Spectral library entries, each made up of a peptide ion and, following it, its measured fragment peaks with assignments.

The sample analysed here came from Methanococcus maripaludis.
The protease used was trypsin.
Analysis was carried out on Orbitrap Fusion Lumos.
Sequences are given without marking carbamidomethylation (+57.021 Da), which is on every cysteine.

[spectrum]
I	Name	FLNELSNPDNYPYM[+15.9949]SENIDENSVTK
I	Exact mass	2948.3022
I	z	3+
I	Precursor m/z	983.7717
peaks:
1235.572: 999 "y11+", 792.372: 914 "y7+", 1019.497: 626 "y9+", 821.866: 600 "y14++", 1642.727: 599 "y14+", 136.075: 576 "imm Y",
327.129: 542 "int(NPD)", 233.164: 515 "a2+", 120.080: 458 "imm F", 261.123: 382 "int(YP)", 357.175: 381 "int(LNE)", 905.451: 365 "y8+",
178.298: 362, 1148.540: 357 "y10+", 248.160: 354 "y2+", 233.128: 353 "int(YP-CO)", 408.158: 353 "int(PYM[+15.9949])", 1307.581: 347 "b11+",
375.201: 337 "b3+", 244.091: 306 "int(NE)", 1382.608: 280 "y12+", 677.341: 268 "y6+", 1578.719: 266 "y14-CH4SO+", 490.190: 265 "int(PDNY)",
504.244: 264 "b4+", 548.300: 263 "y5+", 462.196: 253, 261.159: 251 "b2+", 1066.446: 246 "y18++", 903.394: 230 "y15++",
801.380: 228 "b7-NH3+", 691.266: 221, 434.260: 209 "y4+", 1318.592: 203, 1290.553: 201 "b11-NH3+", 687.316: 199,
226.082: 182 "int(NE-H2O)", 818.401: 179 "b7+", 129.102: 172 "y1-H2O+", 213.086: 170 "int(PD)", 617.321: 149 "b5+", 812.865: 147 "y14-H2O++",
966.424: 146, 789.863: 145 "y14-CH4SO++", 1149.513: 142, 604.236: 135, 659.335: 131 "y6-H2O+", 147.112: 130 "y1+",
589.340: 129, 228.133: 123 "int(LN)", 1579.741: 123, 1624.712: 120 "y14-H2O+", 787.340: 119, 409.166: 117,
1273.548: 116, 230.149: 111 "y2-H2O+", 773.376: 111, 851.353: 107, 1481.659: 107, 244.165: 105,
783.365: 103, 572.310: 103, 202.081: 100 "int(SN)", 704.368: 100
Reliability: 99%

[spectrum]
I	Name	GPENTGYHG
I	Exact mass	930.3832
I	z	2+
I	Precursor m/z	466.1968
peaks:
127.086: 999 "a2+", 213.097: 960 "y2+", 110.070: 578 "imm H", 155.081: 529 "b2+", 648.273: 220 "y6+", 777.314: 189 "y7+",
433.182: 181 "y4+", 448.962: 167, 534.230: 150 "y5+", 437.690: 144 "y8++", 759.307: 140 "y7-H2O+", 199.107: 139 "int(PE-CO)",
210.024: 127, 256.004: 120, 760.299: 118, 227.102: 115 "int(PE)", 284.123: 103 "b3+", 216.097: 98 "int(NT)",
631.249: 85 "y6-NH3+", 136.075: 81 "imm Y", 349.971: 74, 256.129: 73 "a3+", 195.087: 73 "y2-H2O+", 102.127: 68,
429.180: 67, 266.113: 62 "b3-H2O+", 213.120: 61, 684.265: 59, 127.075: 58, 630.264: 58 "y6-H2O+",
102.054: 57 "imm E", 384.149: 57, 258.000: 57, 447.963: 57, 376.161: 52 "y3+", 84.044: 49 "imm E-H2O",
340.140: 49, 742.278: 47, 301.126: 43 "int(YH)", 298.442: 42, 358.149: 39 "y3-H2O+", 573.237: 39,
86.096: 37, 375.987: 36, 516.217: 36 "y5-H2O+", 916.155: 35, 656.268: 34, 294.102: 31,
226.081: 31, 104.293: 30, 341.124: 30
Reliability: 99%

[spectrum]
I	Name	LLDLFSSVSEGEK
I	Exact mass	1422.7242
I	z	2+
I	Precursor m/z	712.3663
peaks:
342.201: 999 "b3+", 969.447: 932 "y9+", 822.379: 884 "y8+", 199.180: 859 "a2+", 1197.555: 793 "y11+", 549.250: 366 "y5+",
227.174: 351 "b2+", 735.348: 280 "y7+", 1082.529: 268 "y10+", 333.176: 199 "y3+", 201.122: 161 "int(LD-CO)", 229.117: 131 "int(LD)",
648.317: 126 "y6+", 427.290: 121 "a4+", 376.185: 119 "int(DLF)", 462.218: 109 "y4+", 489.269: 101 "int(LDLF)", 1310.639: 88 "y12+",
455.284: 84 "b4+", 261.159: 61 "int(LF)", 120.080: 59 "imm F", 951.438: 58 "y9-H2O+", 147.112: 58 "y1+", 804.372: 51 "y8-H2O+",
1179.543: 50 "y11-H2O+", 233.164: 49 "int(LF-CO)", 574.357: 41 "a5+", 602.353: 36 "b5+", 514.224: 36, 129.101: 33 "y1-H2O+",
532.238: 30, 444.252: 30, 631.303: 29, 444.203: 29 "y4-H2O+", 260.196: 28, 274.102: 27 "int(SEG)",
557.331: 27, 461.274: 26, 304.128: 25, 256.128: 25 "int(SSV-H2O)", 329.221: 25, 235.107: 24 "int(FS)",
331.164: 23, 217.081: 23 "int(SE)", 403.146: 22 "int(SEGE)", 531.240: 22 "y5-H2O+", 443.263: 21, 270.216: 20,
276.155: 20 "y2+", 130.085: 20 "y1-NH3+", 178.298: 19, 258.144: 19 "y2-H2O+", 805.354: 17 "y8-NH3+", 472.207: 17,
717.339: 17 "y7-H2O+", 403.195: 17, 859.365: 17, 274.139: 16 "int(SSV)", 660.816: 16, 1064.523: 15 "y10-H2O+",
411.222: 15, 301.227: 15, 298.140: 15, 330.178: 15
Reliability: 99%

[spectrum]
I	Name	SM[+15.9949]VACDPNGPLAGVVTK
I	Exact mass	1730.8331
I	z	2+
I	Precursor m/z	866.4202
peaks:
822.409: 999, 235.074: 432 "b2+", 1052.606: 395 "y11+", 334.142: 319 "b3+", 804.398: 253, 405.180: 125 "b4+",
1328.664: 105 "y13+ isotope", 1167.629: 98 "y12+", 503.317: 95 "y5+", 1327.663: 94 "y13+", 1399.706: 87 "y14+ isotope", 248.159: 82 "y2+",
347.228: 80 "y3+", 1398.697: 80 "y14+", 357.177: 78, 841.512: 74 "y9+", 154.049: 74, 574.354: 73 "y6+",
200.036: 63, 794.410: 58, 1035.588: 57 "y11-NH3+", 175.118: 51, 680.246: 48 "b6+", 136.038: 44,
149.226: 42, 276.064: 39 "int(CD)", 784.496: 36 "y8+", 149.235: 35, 147.112: 35 "y1+", 446.170: 32 "int(VACD)",
1498.776: 32, 143.081: 31, 218.047: 31, 550.302: 31, 1497.793: 30, 171.075: 28 "b2-CH4SO+",
346.145: 28, 120.080: 27, 149.269: 27, 306.146: 27 "a3+", 129.101: 26 "y1-H2O+", 377.184: 26 "a4+",
565.210: 26 "b5+", 955.545: 25 "y10+", 270.144: 25 "b3-CH4SO+", 533.268: 25, 760.377: 24, 504.327: 24,
616.236: 24 "b6-CH4SO+", 406.178: 23, 347.099: 23 "int(ACD)", 706.386: 23, 282.144: 21, 689.366: 21,
1310.626: 21 "y13-NH3+", 786.390: 21, 449.215: 21, 302.146: 20, 778.389: 20, 575.366: 20,
387.168: 19 "b4-H2O+", 269.124: 19 "int(PNG)", 149.260: 19, 300.155: 19
Reliability: 99%

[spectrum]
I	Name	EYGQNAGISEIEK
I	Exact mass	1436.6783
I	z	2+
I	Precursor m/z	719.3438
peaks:
775.420: 999 "y7+", 265.117: 969 "a2+", 619.330: 769, 960.500: 695 "y9+", 846.457: 633 "y8+", 275.102: 479 "b2-H2O+",
1145.582: 455 "y11+", 247.107: 447, 186.086: 384 "int(GQ)", 349.150: 304 "int(YGQ)", 290.170: 293, 136.075: 271 "imm Y",
403.255: 247, 272.160: 228, 283.103: 226, 645.264: 214 "b6-H2O+", 147.112: 204 "y1+", 943.474: 162 "y9-NH3+",
532.298: 145, 293.113: 137 "b2+", 258.144: 127 "y2-H2O+", 330.166: 116 "int(ISE)", 646.259: 114, 574.224: 108 "b5-H2O+",
575.212: 102 "b5-NH3+", 129.101: 102 "y1-H2O+", 169.060: 96, 130.085: 95 "y1-NH3+", 628.236: 88, 354.140: 86,
300.130: 84 "int(GQN)", 460.185: 84 "b4-H2O+", 1071.533: 83 "y10-NH3+", 178.319: 83, 304.128: 81, 243.108: 81 "int(QN)",
217.081: 81 "int(SE)", 701.826: 79, 210.025: 78, 557.199: 77, 373.171: 75, 529.203: 74,
226.082: 74, 175.118: 73, 702.297: 72, 1128.545: 69 "y11-NH3+", 202.085: 68, 254.149: 66,
685.259: 64, 564.782: 63 "y11-NH3++", 220.096: 58, 1088.559: 57 "y10+", 187.106: 56, 332.124: 56 "b3-H2O+",
178.052: 54, 769.439: 52, 276.154: 52 "y2+", 240.133: 50, 149.224: 49, 342.178: 49,
541.226: 49, 149.256: 49, 238.082: 48, 199.070: 46 "int(SE-H2O)"
Reliability: 99%

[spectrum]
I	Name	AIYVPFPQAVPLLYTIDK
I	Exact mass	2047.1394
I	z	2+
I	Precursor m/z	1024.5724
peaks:
348.191: 999 "b3+", 1602.887: 802 "y14+ isotope", 962.552: 778 "y8+", 136.075: 703 "imm Y", 1601.882: 609 "y14+", 1357.768: 433 "y12+",
185.127: 318 "b2+", 178.320: 298, 157.133: 268 "a2+", 396.223: 265 "int(PQAV)", 297.155: 263 "int(PQA)", 679.890: 236 "y12++ isotope",
226.118: 201 "int(PQ)", 303.169: 188, 679.385: 183 "y12++", 640.343: 180 "int(PFPQAV)", 235.143: 162, 217.133: 161 "int(PF-CO)",
801.950: 144, 447.258: 138 "b4+", 1132.659: 128 "y10+", 541.276: 119 "int(PFPQA)", 1061.620: 115 "y9+", 476.271: 104 "y4+",
368.228: 98, 639.329: 87 "y5+", 419.263: 86 "a4+", 324.227: 80 "int(PLL)", 851.480: 79, 175.117: 76,
752.417: 64 "y6+", 801.453: 63 "y14++", 570.329: 61, 1504.809: 57, 344.199: 57, 1133.646: 57,
245.128: 53 "int(PF)", 262.138: 53 "y2+", 1042.443: 52, 1127.630: 51, 348.239: 48, 1260.736: 47,
136.064: 47, 183.148: 47 "int(PL-CO)", 1000.202: 46, 169.096: 45, 647.630: 45, 926.479: 44,
645.808: 44, 1878.768: 43, 285.151: 41, 944.519: 40, 450.729: 40, 211.142: 35 "int(PL)",
242.149: 34, 220.168: 34, 228.231: 33, 147.111: 31 "y1+", 144.854: 28, 129.101: 27 "y1-H2O+",
120.080: 26 "imm F", 118.008: 21, 109.101: 20
Reliability: 99%